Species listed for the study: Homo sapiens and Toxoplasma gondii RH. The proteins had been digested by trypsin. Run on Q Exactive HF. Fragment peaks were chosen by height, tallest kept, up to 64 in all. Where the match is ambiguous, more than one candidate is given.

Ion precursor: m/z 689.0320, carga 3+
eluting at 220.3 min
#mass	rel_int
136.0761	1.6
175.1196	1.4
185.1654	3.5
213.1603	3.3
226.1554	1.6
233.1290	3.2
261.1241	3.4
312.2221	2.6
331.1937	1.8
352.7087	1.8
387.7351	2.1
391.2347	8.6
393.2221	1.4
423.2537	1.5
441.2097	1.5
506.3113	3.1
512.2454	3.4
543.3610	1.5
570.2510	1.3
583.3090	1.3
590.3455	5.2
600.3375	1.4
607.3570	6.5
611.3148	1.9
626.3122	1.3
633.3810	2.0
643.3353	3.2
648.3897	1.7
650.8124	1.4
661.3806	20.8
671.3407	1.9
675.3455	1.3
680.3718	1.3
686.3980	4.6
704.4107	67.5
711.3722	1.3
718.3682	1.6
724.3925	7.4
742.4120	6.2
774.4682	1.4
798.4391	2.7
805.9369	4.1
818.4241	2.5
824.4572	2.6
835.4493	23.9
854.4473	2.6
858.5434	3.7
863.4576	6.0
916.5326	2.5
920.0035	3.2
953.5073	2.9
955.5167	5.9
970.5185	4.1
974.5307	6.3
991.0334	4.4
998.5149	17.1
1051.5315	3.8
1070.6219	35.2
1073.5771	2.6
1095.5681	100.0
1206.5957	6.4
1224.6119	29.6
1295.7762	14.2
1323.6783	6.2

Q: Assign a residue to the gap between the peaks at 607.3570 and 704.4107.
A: The spacing of 97.0537 matches proline (P), whose residue mass is 97.0528.

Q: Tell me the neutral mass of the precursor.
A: With 1.00728 as the proton mass, (m/z − 1.00728) × 3 = 2064.074 Da.

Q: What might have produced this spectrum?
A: LVVASGNTVEPYMPTLFAR, almost certain, 99%

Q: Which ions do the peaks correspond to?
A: 136.0761 immonium Y; 175.1196 y1; 185.1654 a2; 213.1603 b2; 233.1290 int PY-CO; 261.1241 int PY; 352.7087 y6++; 393.2221 y3; 506.3113 y4; 607.3570 y5; 686.3980 y6-H2O; 704.4107 y6; 742.4120 b8; 818.4241 y7-NH3; 824.4572 b9-NH3; 835.4493 y7; 970.5185 b10; 998.5149 y8; 1095.5681 y9; 1206.5957 y10-H2O; 1224.6119 y10; 1323.6783 y11

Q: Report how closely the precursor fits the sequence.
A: The calculated value is m/z 689.0311, and the resulting error is +1.3 ppm.